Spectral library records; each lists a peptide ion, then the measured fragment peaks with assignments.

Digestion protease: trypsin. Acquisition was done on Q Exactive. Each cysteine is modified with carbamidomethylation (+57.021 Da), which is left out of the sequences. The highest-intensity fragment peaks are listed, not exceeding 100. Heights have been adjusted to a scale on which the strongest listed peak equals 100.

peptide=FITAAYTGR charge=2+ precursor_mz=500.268
{"mz": 101.07, "i": 1}
{"mz": 103.05, "i": 2}
{"mz": 110.07, "i": 6}
{"mz": 112.09, "i": 2} = R-NH3 immonium
{"mz": 112.12, "i": 1}
{"mz": 112.31, "i": 1}
{"mz": 113.07, "i": 2}
{"mz": 116.07, "i": 1}
{"mz": 119.05, "i": 1}
{"mz": 120.08, "i": 100} = F immonium
{"mz": 123.39, "i": 1}
{"mz": 123.94, "i": 1}
{"mz": 129.10, "i": 10}
{"mz": 130.09, "i": 2}
{"mz": 136.08, "i": 24} = Y immonium
{"mz": 141.07, "i": 6}
{"mz": 141.10, "i": 1}
{"mz": 145.10, "i": 8} = internal TA-CO
{"mz": 147.11, "i": 7}
{"mz": 157.13, "i": 1}
{"mz": 158.09, "i": 7} = y1-NH3
{"mz": 159.08, "i": 4}
{"mz": 159.11, "i": 4}
{"mz": 173.09, "i": 8} = internal TA
{"mz": 173.13, "i": 2}
{"mz": 175.12, "i": 18} = y1
{"mz": 182.05, "i": 2}
{"mz": 183.11, "i": 1}
{"mz": 183.15, "i": 8}
{"mz": 185.16, "i": 3}
{"mz": 187.07, "i": 2}
{"mz": 197.13, "i": 1} = internal IT-H2O
{"mz": 199.07, "i": 2}
{"mz": 199.18, "i": 7}
{"mz": 203.10, "i": 5}
{"mz": 207.11, "i": 1} = internal AY-CO
{"mz": 215.11, "i": 3} = y2-NH3
{"mz": 215.14, "i": 2} = internal IT
{"mz": 227.18, "i": 1}
{"mz": 230.08, "i": 1}
{"mz": 232.14, "i": 2} = y2
{"mz": 233.17, "i": 49} = a2
{"mz": 235.11, "i": 1} = internal AY
{"mz": 244.13, "i": 9} = internal TAA
{"mz": 254.15, "i": 1}
{"mz": 255.15, "i": 7}
{"mz": 256.09, "i": 5}
{"mz": 261.16, "i": 10} = b2
{"mz": 272.17, "i": 2}
{"mz": 274.10, "i": 5}
{"mz": 286.18, "i": 2}
{"mz": 294.18, "i": 3}
{"mz": 303.21, "i": 1}
{"mz": 316.16, "i": 7} = y3-NH3
{"mz": 317.14, "i": 2}
{"mz": 320.16, "i": 1}
{"mz": 333.19, "i": 3} = y3
{"mz": 344.20, "i": 2} = b3-H2O
{"mz": 345.14, "i": 2}
{"mz": 360.23, "i": 2}
{"mz": 379.20, "i": 2}
{"mz": 399.18, "i": 2}
{"mz": 416.30, "i": 5}
{"mz": 430.74, "i": 1}
{"mz": 442.27, "i": 5}
{"mz": 464.22, "i": 1}
{"mz": 480.25, "i": 2}
{"mz": 496.25, "i": 11} = y4
{"mz": 529.38, "i": 2}
{"mz": 543.33, "i": 17}
{"mz": 567.29, "i": 22} = y5
{"mz": 576.30, "i": 2}
{"mz": 600.42, "i": 3}
{"mz": 638.33, "i": 23} = y6
{"mz": 649.29, "i": 2}
{"mz": 656.40, "i": 5}
{"mz": 659.33, "i": 2}
{"mz": 662.35, "i": 2}
{"mz": 695.35, "i": 4}
{"mz": 696.36, "i": 2}
{"mz": 727.45, "i": 3}
{"mz": 739.37, "i": 79} = y7
{"mz": 749.36, "i": 2}
{"mz": 775.42, "i": 3}
{"mz": 852.47, "i": 3} = y8
{"mz": 900.51, "i": 2}
Assignment confidence: 0.99

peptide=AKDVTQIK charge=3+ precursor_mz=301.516
{"mz": 100.08, "i": 2}
{"mz": 101.11, "i": 3} = K immonium
{"mz": 119.08, "i": 6}
{"mz": 127.09, "i": 3}
{"mz": 129.07, "i": 11}
{"mz": 129.10, "i": 100} = y1-H2O
{"mz": 130.09, "i": 52} = y1-NH3
{"mz": 133.06, "i": 5}
{"mz": 147.11, "i": 58} = y1
{"mz": 155.12, "i": 4}
{"mz": 167.12, "i": 6}
{"mz": 169.13, "i": 3}
{"mz": 183.11, "i": 5} = b2-NH3
{"mz": 183.15, "i": 3}
{"mz": 185.13, "i": 5}
{"mz": 187.11, "i": 18}
{"mz": 195.08, "i": 4}
{"mz": 196.15, "i": 27}
{"mz": 197.13, "i": 26}
{"mz": 199.11, "i": 4} = b4-NH3²⁺
{"mz": 200.14, "i": 18} = b2
{"mz": 201.14, "i": 11}
{"mz": 209.09, "i": 3}
{"mz": 212.10, "i": 5}
{"mz": 214.16, "i": 12}
{"mz": 215.10, "i": 3}
{"mz": 224.14, "i": 10}
{"mz": 226.12, "i": 14}
{"mz": 227.10, "i": 4}
{"mz": 230.11, "i": 13}
{"mz": 237.16, "i": 11}
{"mz": 243.10, "i": 4}
{"mz": 244.13, "i": 10}
{"mz": 254.11, "i": 6}
{"mz": 258.15, "i": 3} = b5²⁺
{"mz": 260.20, "i": 20} = y2
{"mz": 262.16, "i": 4}
{"mz": 272.13, "i": 17}
{"mz": 277.17, "i": 5}
{"mz": 280.13, "i": 2}
{"mz": 280.17, "i": 3}
{"mz": 284.16, "i": 2}
{"mz": 285.01, "i": 3}
{"mz": 297.16, "i": 8} = b3-H2O
{"mz": 297.19, "i": 2}
{"mz": 298.14, "i": 4} = b3-NH3
{"mz": 298.17, "i": 3}
{"mz": 308.16, "i": 1}
{"mz": 311.17, "i": 1}
{"mz": 315.17, "i": 31} = b3
{"mz": 315.20, "i": 25}
{"mz": 325.19, "i": 3}
{"mz": 326.17, "i": 1}
{"mz": 327.20, "i": 1}
{"mz": 328.15, "i": 4}
{"mz": 342.17, "i": 1}
{"mz": 343.20, "i": 5} = y6-H2O²⁺
{"mz": 353.18, "i": 2}
{"mz": 355.16, "i": 2}
{"mz": 370.25, "i": 13} = y3-H2O
{"mz": 371.19, "i": 17}
{"mz": 371.23, "i": 45} = y3-NH3
{"mz": 381.18, "i": 2}
{"mz": 386.24, "i": 30} = a4
{"mz": 388.26, "i": 3} = y3
{"mz": 396.23, "i": 1} = b4-H2O
{"mz": 398.20, "i": 4}
{"mz": 411.23, "i": 6}
{"mz": 414.24, "i": 8} = b4
{"mz": 416.25, "i": 2} = y7²⁺
{"mz": 426.24, "i": 2}
{"mz": 428.25, "i": 4}
{"mz": 436.26, "i": 3}
{"mz": 442.27, "i": 19} = internal VTQI
{"mz": 454.27, "i": 2}
{"mz": 469.28, "i": 8}
{"mz": 471.29, "i": 2} = y4-H2O
{"mz": 489.30, "i": 6} = y4
{"mz": 653.33, "i": 2}
{"mz": 703.39, "i": 1} = y6
Assignment confidence: 0.99

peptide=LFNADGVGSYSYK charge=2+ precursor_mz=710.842
{"mz": 101.07, "i": 3}
{"mz": 101.11, "i": 2} = K immonium
{"mz": 103.06, "i": 3}
{"mz": 110.07, "i": 2}
{"mz": 113.07, "i": 2}
{"mz": 120.08, "i": 100} = F immonium
{"mz": 129.10, "i": 19} = y1-H2O
{"mz": 130.09, "i": 10} = y1-NH3
{"mz": 131.12, "i": 2}
{"mz": 133.04, "i": 3}
{"mz": 136.08, "i": 30} = Y immonium
{"mz": 141.07, "i": 5}
{"mz": 143.12, "i": 2}
{"mz": 146.06, "i": 2}
{"mz": 147.11, "i": 16} = y1
{"mz": 157.10, "i": 2} = internal GV
{"mz": 157.13, "i": 3}
{"mz": 159.08, "i": 5} = internal AD-CO
{"mz": 159.09, "i": 2}
{"mz": 169.06, "i": 3}
{"mz": 169.13, "i": 2}
{"mz": 173.13, "i": 10}
{"mz": 175.12, "i": 23}
{"mz": 183.11, "i": 2}
{"mz": 186.09, "i": 6} = internal NA
{"mz": 187.07, "i": 9} = internal AD
{"mz": 187.14, "i": 6}
{"mz": 190.10, "i": 5}
{"mz": 197.13, "i": 6}
{"mz": 201.12, "i": 2}
{"mz": 203.10, "i": 4}
{"mz": 212.10, "i": 2}
{"mz": 215.14, "i": 9}
{"mz": 223.11, "i": 6}
{"mz": 225.12, "i": 1}
{"mz": 233.09, "i": 2}
{"mz": 233.17, "i": 42} = a2
{"mz": 240.10, "i": 2}
{"mz": 243.13, "i": 10}
{"mz": 244.16, "i": 2}
{"mz": 245.09, "i": 2}
{"mz": 250.12, "i": 11}
{"mz": 256.09, "i": 3}
{"mz": 261.09, "i": 4}
{"mz": 261.16, "i": 10} = b2
{"mz": 262.12, "i": 7} = internal FN
{"mz": 267.15, "i": 5}
{"mz": 272.16, "i": 3}
{"mz": 278.11, "i": 7}
{"mz": 294.18, "i": 3}
{"mz": 297.16, "i": 3}
{"mz": 305.08, "i": 6}
{"mz": 305.16, "i": 5}
{"mz": 310.18, "i": 13} = y2
{"mz": 313.15, "i": 2}
{"mz": 315.18, "i": 11}
{"mz": 326.17, "i": 2}
{"mz": 345.23, "i": 3}
{"mz": 361.15, "i": 12}
{"mz": 375.20, "i": 4} = b3
{"mz": 379.16, "i": 3}
{"mz": 390.20, "i": 2}
{"mz": 397.21, "i": 11} = y3
{"mz": 442.48, "i": 2}
{"mz": 442.55, "i": 3}
{"mz": 451.23, "i": 3}
{"mz": 452.23, "i": 3}
{"mz": 475.27, "i": 7}
{"mz": 560.27, "i": 3} = y4
{"mz": 582.34, "i": 3}
{"mz": 595.87, "i": 2}
{"mz": 647.34, "i": 7}
{"mz": 693.38, "i": 4}
{"mz": 694.36, "i": 2}
{"mz": 701.36, "i": 62}
{"mz": 704.33, "i": 16} = y6
{"mz": 706.05, "i": 2}
{"mz": 816.38, "i": 3}
{"mz": 860.41, "i": 13} = y8
{"mz": 899.45, "i": 3}
{"mz": 930.47, "i": 3}
{"mz": 963.45, "i": 4}
{"mz": 975.44, "i": 5} = y9
{"mz": 1046.48, "i": 3} = y10
{"mz": 1073.14, "i": 3}
{"mz": 1143.60, "i": 3}
Assignment confidence: 0.99

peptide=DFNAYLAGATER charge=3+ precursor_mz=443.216
{"mz": 103.04, "i": 2}
{"mz": 112.09, "i": 5} = R-NH3 immonium
{"mz": 113.07, "i": 2}
{"mz": 115.09, "i": 6}
{"mz": 116.07, "i": 7}
{"mz": 119.05, "i": 2}
{"mz": 120.08, "i": 54} = F immonium
{"mz": 129.10, "i": 5}
{"mz": 130.07, "i": 6}
{"mz": 136.08, "i": 68} = Y immonium
{"mz": 141.07, "i": 4}
{"mz": 147.11, "i": 3}
{"mz": 154.06, "i": 1}
{"mz": 155.08, "i": 2} = internal AT-H2O
{"mz": 157.13, "i": 2} = internal LA-CO
{"mz": 158.09, "i": 26} = y1-NH3
{"mz": 169.06, "i": 1}
{"mz": 173.09, "i": 2} = internal AT
{"mz": 175.09, "i": 10}
{"mz": 175.12, "i": 52} = y1
{"mz": 184.11, "i": 1}
{"mz": 185.09, "i": 2}
{"mz": 185.13, "i": 2} = internal LA
{"mz": 190.09, "i": 3}
{"mz": 194.10, "i": 1} = y3-H2O²⁺
{"mz": 199.18, "i": 5}
{"mz": 200.10, "i": 2} = internal AGA
{"mz": 201.14, "i": 12}
{"mz": 203.10, "i": 11} = internal TE-CO
{"mz": 207.11, "i": 6}
{"mz": 212.10, "i": 8}
{"mz": 213.09, "i": 4} = internal TE-H2O
{"mz": 217.10, "i": 4}
{"mz": 229.13, "i": 2}
{"mz": 231.10, "i": 10} = internal TE
{"mz": 233.16, "i": 1}
{"mz": 235.11, "i": 72} = a2
{"mz": 242.15, "i": 1} = internal LAG
{"mz": 245.09, "i": 2} = b2-H2O
{"mz": 246.16, "i": 6}
{"mz": 249.16, "i": 6} = internal YL-CO
{"mz": 257.13, "i": 11}
{"mz": 258.13, "i": 3} = y5-H2O²⁺
{"mz": 260.20, "i": 3}
{"mz": 261.12, "i": 1}
{"mz": 262.12, "i": 7} = internal FN
{"mz": 263.10, "i": 25} = b2
{"mz": 269.13, "i": 8}
{"mz": 277.16, "i": 2} = internal YL
{"mz": 283.14, "i": 2}
{"mz": 286.15, "i": 2} = y2-H2O
{"mz": 287.11, "i": 1}
{"mz": 287.14, "i": 8} = y2-NH3
{"mz": 290.12, "i": 5}
{"mz": 298.12, "i": 1}
{"mz": 304.16, "i": 11} = y2
{"mz": 316.13, "i": 2}
{"mz": 319.17, "i": 1}
{"mz": 332.12, "i": 5}
{"mz": 333.16, "i": 3} = internal FNA
{"mz": 341.15, "i": 3}
{"mz": 343.14, "i": 1}
{"mz": 346.18, "i": 2}
{"mz": 349.15, "i": 15} = a3
{"mz": 353.15, "i": 7}
{"mz": 359.14, "i": 2} = b3-H2O
{"mz": 361.15, "i": 7}
{"mz": 371.17, "i": 14}
{"mz": 377.15, "i": 48} = b3
{"mz": 387.20, "i": 1} = y3-H2O
{"mz": 388.18, "i": 6} = y3-NH3
{"mz": 398.50, "i": 1}
{"mz": 403.16, "i": 2}
{"mz": 405.21, "i": 32} = y3
{"mz": 415.20, "i": 2}
{"mz": 430.18, "i": 3} = b4-H2O
{"mz": 445.21, "i": 1}
{"mz": 447.15, "i": 2}
{"mz": 448.18, "i": 42} = b4
{"mz": 451.20, "i": 3}
{"mz": 458.23, "i": 10} = y4-H2O
{"mz": 476.25, "i": 15} = y4
{"mz": 489.25, "i": 2}
{"mz": 495.19, "i": 3}
{"mz": 498.23, "i": 3}
{"mz": 515.25, "i": 5} = y5-H2O
{"mz": 516.25, "i": 7} = y5-NH3
{"mz": 533.27, "i": 100} = y5
{"mz": 545.29, "i": 2}
{"mz": 566.22, "i": 10}
{"mz": 586.30, "i": 2} = y6-H2O
{"mz": 587.29, "i": 3}
{"mz": 604.31, "i": 62} = y6
{"mz": 611.25, "i": 3} = b5
{"mz": 660.35, "i": 3}
{"mz": 717.39, "i": 12} = y7
{"mz": 838.30, "i": 2}
{"mz": 881.46, "i": 3}
{"mz": 1298.79, "i": 3}
Assignment confidence: 0.99

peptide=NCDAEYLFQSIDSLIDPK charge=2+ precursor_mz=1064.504
{"mz": 101.07, "i": 3} = Q immonium
{"mz": 115.05, "i": 4}
{"mz": 120.08, "i": 12} = F immonium
{"mz": 126.05, "i": 3}
{"mz": 129.10, "i": 6} = y1-H2O
{"mz": 130.09, "i": 2} = y1-NH3
{"mz": 132.08, "i": 24}
{"mz": 132.09, "i": 3}
{"mz": 133.04, "i": 2} = C(cam) immonium
{"mz": 136.08, "i": 12} = Y immonium
{"mz": 138.06, "i": 18}
{"mz": 141.07, "i": 2}
{"mz": 147.11, "i": 9} = y1
{"mz": 168.07, "i": 4}
{"mz": 183.15, "i": 5}
{"mz": 184.07, "i": 7}
{"mz": 185.06, "i": 3}
{"mz": 187.07, "i": 3} = internal DA
{"mz": 201.09, "i": 3} = internal AE
{"mz": 201.12, "i": 5} = internal SI
{"mz": 204.09, "i": 5}
{"mz": 211.14, "i": 4}
{"mz": 226.16, "i": 9} = y2-H2O
{"mz": 230.06, "i": 3}
{"mz": 244.17, "i": 100} = y2
{"mz": 247.09, "i": 4} = a2
{"mz": 258.05, "i": 7} = b2-NH3
{"mz": 261.16, "i": 2} = internal LF
{"mz": 275.08, "i": 36} = b2
{"mz": 276.06, "i": 3} = internal CD
{"mz": 276.13, "i": 5} = internal FQ
{"mz": 282.07, "i": 5}
{"mz": 282.18, "i": 4}
{"mz": 298.14, "i": 4} = internal SID-H2O
{"mz": 299.09, "i": 2}
{"mz": 316.11, "i": 6} = internal DAE
{"mz": 316.15, "i": 5} = internal SID
{"mz": 345.16, "i": 3}
{"mz": 347.10, "i": 9} = internal CDA
{"mz": 359.19, "i": 10} = y3
{"mz": 364.15, "i": 4} = internal AEY
{"mz": 373.08, "i": 5} = b3-NH3
{"mz": 385.17, "i": 4}
{"mz": 390.11, "i": 33} = b3
{"mz": 395.12, "i": 2}
{"mz": 429.23, "i": 3} = internal IDSL
{"mz": 444.12, "i": 5} = b4-NH3
{"mz": 444.21, "i": 3} = internal QSID
{"mz": 444.45, "i": 6}
{"mz": 458.24, "i": 3}
{"mz": 461.15, "i": 18} = b4
{"mz": 476.15, "i": 3} = internal CDAE
{"mz": 479.18, "i": 2} = internal DAEY
{"mz": 480.25, "i": 3}
{"mz": 496.21, "i": 4}
{"mz": 498.25, "i": 3}
{"mz": 501.27, "i": 6}
{"mz": 508.15, "i": 3}
{"mz": 573.16, "i": 3} = b5-NH3
{"mz": 590.19, "i": 5} = b5
{"mz": 649.22, "i": 4}
{"mz": 672.39, "i": 5} = y6
{"mz": 731.37, "i": 5}
{"mz": 830.43, "i": 4}
{"mz": 929.50, "i": 4}
{"mz": 987.53, "i": 5} = y9
{"mz": 988.59, "i": 4}
{"mz": 1262.66, "i": 8} = y11
{"mz": 1281.71, "i": 21}
Assignment confidence: 0.99

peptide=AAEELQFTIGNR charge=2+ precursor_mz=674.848
{"mz": 101.07, "i": 8} = Q immonium
{"mz": 102.06, "i": 34} = E immonium
{"mz": 110.07, "i": 30}
{"mz": 112.09, "i": 7} = R-NH3 immonium
{"mz": 115.09, "i": 45} = a2
{"mz": 120.08, "i": 75} = F immonium
{"mz": 120.59, "i": 7}
{"mz": 129.10, "i": 51}
{"mz": 130.09, "i": 6}
{"mz": 136.08, "i": 43}
{"mz": 143.08, "i": 60} = b2
{"mz": 145.15, "i": 6}
{"mz": 147.11, "i": 10}
{"mz": 158.09, "i": 7} = y1-NH3
{"mz": 173.13, "i": 13}
{"mz": 175.12, "i": 14} = y1
{"mz": 201.09, "i": 7} = internal AE
{"mz": 207.11, "i": 7}
{"mz": 211.14, "i": 7}
{"mz": 214.15, "i": 7} = internal LQ-CO
{"mz": 235.11, "i": 7}
{"mz": 241.08, "i": 8} = internal EE-H2O
{"mz": 242.15, "i": 13} = internal LQ
{"mz": 259.09, "i": 25} = internal EE
{"mz": 267.15, "i": 8}
{"mz": 272.12, "i": 15} = b3
{"mz": 344.20, "i": 10}
{"mz": 346.18, "i": 17} = y3
{"mz": 401.17, "i": 12} = b4
{"mz": 560.32, "i": 43} = y5
{"mz": 707.38, "i": 87} = y6
{"mz": 818.41, "i": 19} = y7-NH3
{"mz": 835.44, "i": 100} = y7
{"mz": 948.51, "i": 54} = y8
{"mz": 1077.57, "i": 16} = y9
Assignment confidence: 0.99